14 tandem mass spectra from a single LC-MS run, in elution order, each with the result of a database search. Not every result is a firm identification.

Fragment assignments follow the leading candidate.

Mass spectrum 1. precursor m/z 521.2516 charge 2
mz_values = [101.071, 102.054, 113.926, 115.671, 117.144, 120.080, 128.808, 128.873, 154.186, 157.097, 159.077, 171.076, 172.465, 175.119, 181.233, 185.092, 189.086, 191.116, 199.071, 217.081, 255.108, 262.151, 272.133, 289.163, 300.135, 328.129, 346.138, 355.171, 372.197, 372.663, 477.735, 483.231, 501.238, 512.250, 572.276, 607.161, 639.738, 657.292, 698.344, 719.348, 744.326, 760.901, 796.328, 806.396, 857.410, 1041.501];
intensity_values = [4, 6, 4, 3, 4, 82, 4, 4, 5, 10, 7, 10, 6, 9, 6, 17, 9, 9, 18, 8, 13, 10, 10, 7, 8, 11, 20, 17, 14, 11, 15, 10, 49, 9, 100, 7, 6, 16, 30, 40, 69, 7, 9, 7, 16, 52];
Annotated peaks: imm(E) at 102.054 | a2 at 157.097 | y1 at 175.119 | b2 at 185.092 | y2 at 262.151 | y6++ at 372.663 | y8++ at 477.735 | prec-H2O++ at 512.250 | y5 at 657.292 | y6 at 744.326 | y7 at 857.410 | prec at 1041.501
First choice: SPISHEESR
Estimated probability: 99%
Mods: none
Order taken from the database: H5-E7

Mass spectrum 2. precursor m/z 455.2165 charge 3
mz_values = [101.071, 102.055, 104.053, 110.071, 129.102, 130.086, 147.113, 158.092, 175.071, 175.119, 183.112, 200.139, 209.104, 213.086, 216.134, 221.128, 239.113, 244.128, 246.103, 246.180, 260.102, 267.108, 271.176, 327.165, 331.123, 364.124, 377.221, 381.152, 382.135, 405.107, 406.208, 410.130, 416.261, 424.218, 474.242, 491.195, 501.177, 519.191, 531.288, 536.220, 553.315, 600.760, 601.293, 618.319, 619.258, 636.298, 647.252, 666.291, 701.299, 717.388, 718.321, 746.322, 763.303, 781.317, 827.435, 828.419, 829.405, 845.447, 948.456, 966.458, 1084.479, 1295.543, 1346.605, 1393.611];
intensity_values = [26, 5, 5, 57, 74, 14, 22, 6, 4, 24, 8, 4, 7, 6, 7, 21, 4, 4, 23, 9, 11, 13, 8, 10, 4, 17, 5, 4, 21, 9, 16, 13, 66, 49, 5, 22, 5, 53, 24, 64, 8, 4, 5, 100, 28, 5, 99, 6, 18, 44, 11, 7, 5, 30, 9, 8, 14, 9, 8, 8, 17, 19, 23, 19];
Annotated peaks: imm(Q) at 101.071 | imm(E) at 102.055 | imm(H) at 110.071 | y1-NH3 at 158.092 | y1 at 175.119 | a2 at 239.113 | b4++ at 260.102 | b2 at 267.108 | y2-NH3 at 271.176 | internal SDGA at 331.123 | b3-H2O at 364.124 | internal DHQ at 381.152 | b3 at 382.135 | y4 at 416.261 | a4 at 491.195 | b4 at 519.191 | y5 at 531.288 | y6-NH3 at 601.293 | y6 at 618.319 | a5 at 619.258 | b5 at 647.252 | y7 at 717.388 | a6 at 718.321 | b6 at 746.322 | y8-H2O at 827.435 | y8-NH3 at 828.419 | y8 at 845.447
First choice: HEDHQVSDGALR
Estimated probability: 99%
Mods: none
Order taken from the database: H1-E2, G9-L11

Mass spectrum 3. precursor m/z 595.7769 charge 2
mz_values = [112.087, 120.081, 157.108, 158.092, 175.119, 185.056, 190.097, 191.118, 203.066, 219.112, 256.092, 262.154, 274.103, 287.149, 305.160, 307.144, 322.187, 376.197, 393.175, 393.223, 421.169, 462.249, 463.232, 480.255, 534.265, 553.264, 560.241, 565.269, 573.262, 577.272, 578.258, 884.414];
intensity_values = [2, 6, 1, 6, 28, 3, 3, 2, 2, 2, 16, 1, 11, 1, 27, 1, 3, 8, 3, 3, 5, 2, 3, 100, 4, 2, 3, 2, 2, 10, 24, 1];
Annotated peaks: no assignments
First choice: no reliable match

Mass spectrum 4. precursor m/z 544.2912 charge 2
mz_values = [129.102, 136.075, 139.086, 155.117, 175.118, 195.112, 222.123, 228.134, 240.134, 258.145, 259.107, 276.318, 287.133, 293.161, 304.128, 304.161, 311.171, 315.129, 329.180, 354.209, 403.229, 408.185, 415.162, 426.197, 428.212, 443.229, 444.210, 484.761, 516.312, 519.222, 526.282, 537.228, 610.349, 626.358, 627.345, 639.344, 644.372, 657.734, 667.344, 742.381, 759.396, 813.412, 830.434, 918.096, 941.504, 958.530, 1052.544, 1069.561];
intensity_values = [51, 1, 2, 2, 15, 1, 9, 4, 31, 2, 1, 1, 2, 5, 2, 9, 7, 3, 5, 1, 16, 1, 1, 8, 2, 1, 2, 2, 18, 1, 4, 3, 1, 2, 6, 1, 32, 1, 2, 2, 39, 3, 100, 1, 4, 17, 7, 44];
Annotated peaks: y1 at 175.118 | b2-H2O at 240.134 | b2 at 258.145 | y2-NH3 at 287.133 | y2 at 304.161 | b3-H2O at 311.171 | internal ADQ at 315.129 | b3 at 329.180 | y3 at 403.229 | b4-H2O at 426.197 | internal ADQL at 428.212 | b4 at 444.210 | y4 at 516.312 | y5-H2O at 626.358 | y5-NH3 at 627.345 | y5 at 644.372 | b6-H2O at 667.344 | y6 at 759.396 | y7-NH3 at 813.412 | y7 at 830.434 | y8-NH3 at 941.504 | y8 at 958.530
First choice: EKADQLVER
Estimated probability: 99%
Mods: none
Order taken from the database: none

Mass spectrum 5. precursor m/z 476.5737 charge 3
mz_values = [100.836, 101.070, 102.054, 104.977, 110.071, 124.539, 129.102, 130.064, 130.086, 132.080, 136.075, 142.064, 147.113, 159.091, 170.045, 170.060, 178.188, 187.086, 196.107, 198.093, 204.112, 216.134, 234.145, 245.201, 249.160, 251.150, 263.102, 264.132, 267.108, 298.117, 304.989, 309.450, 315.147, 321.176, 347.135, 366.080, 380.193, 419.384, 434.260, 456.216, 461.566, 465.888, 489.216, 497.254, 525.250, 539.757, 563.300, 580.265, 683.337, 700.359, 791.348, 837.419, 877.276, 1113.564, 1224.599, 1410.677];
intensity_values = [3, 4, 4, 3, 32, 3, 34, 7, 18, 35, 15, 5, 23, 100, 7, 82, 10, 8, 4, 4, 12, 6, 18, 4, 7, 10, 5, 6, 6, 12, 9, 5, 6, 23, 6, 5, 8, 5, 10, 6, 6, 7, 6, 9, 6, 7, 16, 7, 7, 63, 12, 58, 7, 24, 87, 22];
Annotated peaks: imm(Q) at 101.070 | imm(E) at 102.054 | imm(H) at 110.071 | y1-H2O at 129.102 | y1-NH3 at 130.086 | imm(Y) at 136.075 | y1 at 147.113 | imm(W) at 159.091 | y2-H2O at 216.134 | y2 at 234.145 | internal LH at 251.150 | internal HE at 267.108 | b2-NH3 at 298.117 | b2 at 315.147 | y3 at 321.176 | internal HEL at 380.193 | y4 at 434.260 | b7-NH3++ at 489.216 | y5 at 563.300 | y6-NH3 at 683.337 | y6 at 700.359 | y7 at 837.419 | y9 at 1113.564 | y10-NH3 at 1224.599
First choice: WQYLHHELSSK
Estimated probability: 99%
Mods: none
Order taken from the database: W1-Q2, Y3-L4

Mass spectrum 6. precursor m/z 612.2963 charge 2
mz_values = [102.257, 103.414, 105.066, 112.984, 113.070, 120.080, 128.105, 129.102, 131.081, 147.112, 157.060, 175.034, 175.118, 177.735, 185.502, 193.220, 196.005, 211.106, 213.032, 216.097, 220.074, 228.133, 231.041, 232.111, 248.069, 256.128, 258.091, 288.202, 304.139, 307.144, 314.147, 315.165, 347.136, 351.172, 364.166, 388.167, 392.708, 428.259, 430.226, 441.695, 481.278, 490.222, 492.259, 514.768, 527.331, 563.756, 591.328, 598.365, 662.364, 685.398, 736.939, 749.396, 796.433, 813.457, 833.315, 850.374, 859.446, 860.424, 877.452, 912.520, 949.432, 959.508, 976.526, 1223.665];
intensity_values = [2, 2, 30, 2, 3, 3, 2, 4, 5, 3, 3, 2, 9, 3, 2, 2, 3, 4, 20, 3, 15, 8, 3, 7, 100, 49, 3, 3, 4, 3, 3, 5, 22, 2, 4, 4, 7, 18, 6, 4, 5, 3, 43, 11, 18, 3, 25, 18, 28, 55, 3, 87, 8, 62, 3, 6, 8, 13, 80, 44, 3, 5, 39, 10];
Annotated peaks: y1 at 175.118 | internal QS at 216.097 | a2 at 220.074 | internal VQ at 228.133 | b2 at 248.069 | y2 at 288.202 | internal VQS at 315.165 | b3 at 347.136 | internal C[+57.0215]VQ at 388.167 | y4-CH4SO at 428.259 | y8-H2O++ at 430.226 | y4 at 492.259 | y5-CH4SO at 527.331 | y5 at 591.328 | y6-CH4SO at 598.365 | y6 at 662.364 | y7-CH4SO at 685.398 | y7 at 749.396 | y8-CH4SO at 813.457 | y8-H2O at 859.446 | y8-NH3 at 860.424 | y8 at 877.452 | y9-CH4SO at 912.520 | y9 at 976.526
First choice: SC[+57.0215]VQSAVGM[+15.9949]LR
Estimated probability: 99%
Mods: carbamidomethylation on C2 and oxidation on M9
Order taken from the database: S1-C2, G8-M9

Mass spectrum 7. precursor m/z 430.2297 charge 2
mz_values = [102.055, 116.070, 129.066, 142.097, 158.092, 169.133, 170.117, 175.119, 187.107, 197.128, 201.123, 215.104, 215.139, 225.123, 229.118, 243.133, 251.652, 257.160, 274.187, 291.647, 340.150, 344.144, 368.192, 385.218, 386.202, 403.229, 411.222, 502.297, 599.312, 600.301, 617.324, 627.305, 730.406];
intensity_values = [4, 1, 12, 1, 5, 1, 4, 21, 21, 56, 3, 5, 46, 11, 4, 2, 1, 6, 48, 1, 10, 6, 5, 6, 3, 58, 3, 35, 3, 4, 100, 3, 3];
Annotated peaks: a1 at 102.055 | y1-NH3 at 158.092 | y1 at 175.119 | internal ID-CO at 201.123 | a2 at 215.139 | b2-H2O at 225.123 | internal ID at 229.118 | b2 at 243.133 | y4++ at 251.652 | y2-NH3 at 257.160 | y2 at 274.187 | b3-H2O at 340.150 | internal DVE at 344.144 | y3-H2O at 385.218 | y3-NH3 at 386.202 | y3 at 403.229 | y4 at 502.297 | y5-H2O at 599.312 | y5-NH3 at 600.301 | y5 at 617.324 | y6 at 730.406
First choice: EIDVEVR
Estimated probability: 99%
Mods: none
Order taken from the database: none

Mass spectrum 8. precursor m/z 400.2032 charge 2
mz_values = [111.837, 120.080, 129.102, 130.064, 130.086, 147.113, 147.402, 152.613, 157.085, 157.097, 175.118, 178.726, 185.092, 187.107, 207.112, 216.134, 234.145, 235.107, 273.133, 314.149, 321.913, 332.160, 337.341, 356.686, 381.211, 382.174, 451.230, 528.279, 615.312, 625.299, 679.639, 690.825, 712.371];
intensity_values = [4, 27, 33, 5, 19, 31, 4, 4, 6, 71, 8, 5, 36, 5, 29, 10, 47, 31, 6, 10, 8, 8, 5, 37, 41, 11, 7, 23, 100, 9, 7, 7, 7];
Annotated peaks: imm(F) at 120.080 | y1-H2O at 129.102 | y1-NH3 at 130.086 | y1 at 147.113 | a2 at 157.097 | b2 at 185.092 | internal SF-CO at 207.112 | y2-H2O at 216.134 | y2 at 234.145 | internal SF at 235.107 | internal PSF-H2O at 314.149 | internal PSF at 332.160 | y6++ at 356.686 | y3 at 381.211 | internal SFF at 382.174 | y4 at 528.279 | y5 at 615.312 | y6 at 712.371
First choice: SPSFFSK
Estimated probability: 99%
Mods: none
Order taken from the database: none

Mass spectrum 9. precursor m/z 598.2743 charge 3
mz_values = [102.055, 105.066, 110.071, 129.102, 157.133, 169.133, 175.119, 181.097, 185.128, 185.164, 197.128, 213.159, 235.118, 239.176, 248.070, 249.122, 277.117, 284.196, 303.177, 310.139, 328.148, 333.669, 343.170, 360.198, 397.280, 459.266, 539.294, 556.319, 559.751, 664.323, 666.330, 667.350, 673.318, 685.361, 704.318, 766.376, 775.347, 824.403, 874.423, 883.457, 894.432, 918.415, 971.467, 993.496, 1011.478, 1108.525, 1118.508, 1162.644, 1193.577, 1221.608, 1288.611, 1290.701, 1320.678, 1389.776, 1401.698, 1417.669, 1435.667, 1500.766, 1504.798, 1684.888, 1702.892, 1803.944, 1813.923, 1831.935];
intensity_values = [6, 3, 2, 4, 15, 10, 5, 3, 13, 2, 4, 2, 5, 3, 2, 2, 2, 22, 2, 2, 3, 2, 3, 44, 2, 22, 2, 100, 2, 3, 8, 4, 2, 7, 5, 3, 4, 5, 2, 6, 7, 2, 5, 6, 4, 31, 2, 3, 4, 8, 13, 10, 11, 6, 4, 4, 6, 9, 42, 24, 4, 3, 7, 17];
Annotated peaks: imm(E) at 102.055 | imm(H) at 110.071 | y1 at 175.119 | b2 at 248.070 | y5++ at 333.669 | y9++ at 559.751 | y5 at 666.330 | y11++ at 673.318 | y7 at 824.403 | y8 at 971.467 | y9 at 1118.508
First choice: SC[+57.0215]TVNIM[+15.9949]FGTPQEHR
Estimated probability: 90%
Mods: carbamidomethylation on C2 and oxidation on M7
Order taken from the database: S1-C2, T3-V4, N5-I6, G9-T10, P11-H14

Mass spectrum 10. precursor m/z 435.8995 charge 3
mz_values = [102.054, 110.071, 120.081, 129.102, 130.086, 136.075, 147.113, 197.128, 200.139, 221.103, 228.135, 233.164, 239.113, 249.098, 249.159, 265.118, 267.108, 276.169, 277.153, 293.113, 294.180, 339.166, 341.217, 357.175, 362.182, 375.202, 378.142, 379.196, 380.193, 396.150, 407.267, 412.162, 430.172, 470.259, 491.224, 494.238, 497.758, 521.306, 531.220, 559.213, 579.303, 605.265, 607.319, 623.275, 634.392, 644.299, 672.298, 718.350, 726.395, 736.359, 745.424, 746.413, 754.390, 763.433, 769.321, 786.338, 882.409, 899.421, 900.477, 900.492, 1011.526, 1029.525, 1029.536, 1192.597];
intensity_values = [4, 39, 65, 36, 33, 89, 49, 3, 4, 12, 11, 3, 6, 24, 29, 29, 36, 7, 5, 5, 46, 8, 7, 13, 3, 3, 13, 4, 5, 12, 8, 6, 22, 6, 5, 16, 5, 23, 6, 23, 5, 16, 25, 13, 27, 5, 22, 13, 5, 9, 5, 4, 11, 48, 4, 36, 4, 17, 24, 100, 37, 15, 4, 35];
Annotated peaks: imm(E) at 102.054 | imm(H) at 110.071 | imm(F) at 120.081 | y1-H2O at 129.102 | y1-NH3 at 130.086 | imm(Y) at 136.075 | y1 at 147.113 | internal IN-CO at 200.139 | internal IN at 228.135 | internal EH-CO at 239.113 | internal EH-H2O at 249.098 | a2 at 249.159 | internal YE-CO at 265.118 | internal EH at 267.108 | y2-H2O at 276.169 | b2 at 277.153 | internal YE at 293.113 | y2 at 294.180 | internal EIN-H2O at 339.166 | internal INL at 341.217 | internal EIN at 357.175 | internal HEI-H2O at 362.182 | internal NLF at 375.202 | internal EHE-H2O at 378.142 | internal HEI at 380.193 | internal EHE at 396.150 | y3 at 407.267 | internal YEH-H2O at 412.162 | internal YEH at 430.172 | internal EINL at 470.259 | internal HEIN at 494.238 | b8-H2O++ at 497.758 | y4 at 521.306 | internal YEHE at 559.213 | y5 at 634.392 | a5 at 644.299 | b5 at 672.298 | y6-H2O at 745.424 | y6-NH3 at 746.413 | y6 at 763.433 | b7 at 899.421 | y7 at 900.492 | y8-H2O at 1011.526 | y8 at 1029.536 | y9 at 1192.597
First choice: LYEHEINLFK
Estimated probability: 99%
Mods: none
Order taken from the database: none

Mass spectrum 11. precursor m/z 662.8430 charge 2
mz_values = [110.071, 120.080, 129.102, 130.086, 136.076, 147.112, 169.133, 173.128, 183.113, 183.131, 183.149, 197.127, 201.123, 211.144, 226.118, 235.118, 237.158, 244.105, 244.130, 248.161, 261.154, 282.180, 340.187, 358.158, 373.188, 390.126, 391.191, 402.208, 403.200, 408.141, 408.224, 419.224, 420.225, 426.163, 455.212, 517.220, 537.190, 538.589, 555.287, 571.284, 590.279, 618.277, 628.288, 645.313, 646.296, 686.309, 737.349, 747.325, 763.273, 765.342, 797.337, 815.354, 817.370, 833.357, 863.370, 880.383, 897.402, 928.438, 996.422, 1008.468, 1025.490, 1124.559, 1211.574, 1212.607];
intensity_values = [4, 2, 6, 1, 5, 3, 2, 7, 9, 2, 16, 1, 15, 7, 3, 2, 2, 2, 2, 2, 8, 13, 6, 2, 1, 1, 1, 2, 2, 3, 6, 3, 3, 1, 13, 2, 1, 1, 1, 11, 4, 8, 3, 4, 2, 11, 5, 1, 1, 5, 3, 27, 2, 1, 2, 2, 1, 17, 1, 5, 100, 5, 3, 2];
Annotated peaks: imm(F) at 120.080 | y1-H2O at 129.102 | y1-NH3 at 130.086 | imm(Y) at 136.076 | y1 at 147.112 | internal VP-CO at 169.133 | a2 at 173.128 | b2-H2O at 183.113 | internal PI-CO at 183.149 | internal VP at 197.127 | b2 at 201.123 | internal PI at 211.144 | y2-NH3 at 244.130 | y2 at 261.154 | b3-H2O at 282.180 | internal PIE at 340.187 | internal IED at 358.158 | internal EDY-H2O at 390.126 | y3-NH3 at 391.191 | internal EDY at 408.141 | y3 at 408.224 | internal DYF at 426.163 | internal PIED at 455.212 | y4 at 571.284 | internal PIEDY at 618.277 | y5 at 686.309 | internal PIEDYF at 765.342 | y6-H2O at 797.337 | y6 at 815.354 | y7 at 928.438 | y8-NH3 at 1008.468 | y8 at 1025.490 | y9 at 1124.559
First choice: ISVPIEDYFNK
Estimated probability: 99%
Mods: none
Order taken from the database: I1-S2

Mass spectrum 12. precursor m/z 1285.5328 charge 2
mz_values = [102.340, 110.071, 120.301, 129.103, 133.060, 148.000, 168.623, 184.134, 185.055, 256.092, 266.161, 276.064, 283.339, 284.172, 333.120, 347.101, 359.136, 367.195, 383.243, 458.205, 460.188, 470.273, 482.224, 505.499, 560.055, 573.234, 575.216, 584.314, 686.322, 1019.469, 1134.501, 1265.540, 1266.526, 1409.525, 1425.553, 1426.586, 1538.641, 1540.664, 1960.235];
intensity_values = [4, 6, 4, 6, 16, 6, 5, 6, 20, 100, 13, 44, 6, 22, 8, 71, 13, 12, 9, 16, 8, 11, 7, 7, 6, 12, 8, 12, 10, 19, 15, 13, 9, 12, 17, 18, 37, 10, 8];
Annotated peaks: imm(H) at 110.071 | y1-H2O at 129.103 | y2-H2O at 266.161 | b2 at 276.064 | y2 at 284.172 | b3 at 347.101 | internal PTC[+57.0215] at 359.136 | y3 at 383.243 | internal PTC[+57.0215]V at 458.205 | b4 at 460.188 | y4 at 470.273 | b5 at 575.216 | y5 at 584.314 | y8 at 1019.469 | y9 at 1134.501 | y10 at 1265.540 | y11 at 1425.553 | y12 at 1538.641
First choice: DC[+57.0215]AIDPTC[+57.0215]VLC[+57.0215]MDC[+57.0215]FQNSVHK
Estimated probability: 99%
Mods: carbamidomethylation on C2, carbamidomethylation on C8, carbamidomethylation on C11 and carbamidomethylation on C14
Order taken from the database: D1-C2, P6-V9, C14-Q16, H20-K21

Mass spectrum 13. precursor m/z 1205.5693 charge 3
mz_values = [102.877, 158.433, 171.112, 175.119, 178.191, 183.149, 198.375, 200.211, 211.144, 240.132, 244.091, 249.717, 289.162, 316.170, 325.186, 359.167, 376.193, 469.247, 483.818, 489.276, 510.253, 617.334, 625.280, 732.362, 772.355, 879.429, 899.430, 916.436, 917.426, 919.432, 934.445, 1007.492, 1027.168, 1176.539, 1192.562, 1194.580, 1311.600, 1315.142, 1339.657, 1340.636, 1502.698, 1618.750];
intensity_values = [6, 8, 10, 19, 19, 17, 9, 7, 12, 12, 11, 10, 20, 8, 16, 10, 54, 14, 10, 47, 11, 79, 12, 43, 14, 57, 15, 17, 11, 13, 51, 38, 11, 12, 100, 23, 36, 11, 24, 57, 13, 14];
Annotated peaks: y1 at 175.119 | internal PL-CO at 183.149 | internal PL at 211.144 | b2-H2O at 240.132 | internal EN at 244.091 | y2 at 289.162 | internal PLN at 325.186 | y3-NH3 at 359.167 | y3 at 376.193 | y4 at 489.276 | y5 at 617.334 | y6 at 732.362 | y7 at 879.429 | b9-H2O at 916.436 | b9-NH3 at 917.426 | b9 at 934.445 | y8 at 1007.492 | y10 at 1192.562 | y12 at 1502.698
First choice: KENLSSSSTPLSNGPLNGDVDYFGQQFDQISNR
Estimated probability: 90%
Mods: none
Order taken from the database: K1-T9, P10-D21, Y22-F23, G24-Q25

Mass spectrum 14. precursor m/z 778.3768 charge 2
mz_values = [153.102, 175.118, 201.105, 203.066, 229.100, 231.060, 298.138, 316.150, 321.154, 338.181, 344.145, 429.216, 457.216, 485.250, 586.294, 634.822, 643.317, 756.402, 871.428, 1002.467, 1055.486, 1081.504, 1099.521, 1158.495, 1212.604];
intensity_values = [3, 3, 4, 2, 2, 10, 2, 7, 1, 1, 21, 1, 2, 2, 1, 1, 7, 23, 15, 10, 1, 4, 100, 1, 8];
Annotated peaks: y1 at 175.118 | internal PM-CO at 201.105 | a2 at 203.066 | internal PM at 229.100 | b2 at 231.060 | a3 at 316.150 | y2-NH3 at 321.154 | y2 at 338.181 | b3 at 344.145 | y3 at 485.250 | y4 at 586.294 | y5 at 643.317 | y6 at 756.402 | y7 at 871.428 | y8 at 1002.467 | y9-H2O at 1081.504 | y9 at 1099.521 | y10 at 1212.604
First choice: DDILPMDLGTFYR
Estimated probability: 99%
Mods: none
Order taken from the database: none

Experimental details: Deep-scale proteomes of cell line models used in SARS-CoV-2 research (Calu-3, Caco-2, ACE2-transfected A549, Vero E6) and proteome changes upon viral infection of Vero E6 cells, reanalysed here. Cleavage enzyme: trypsin. Instrument of acquisition: Orbitrap Fusion Lumos.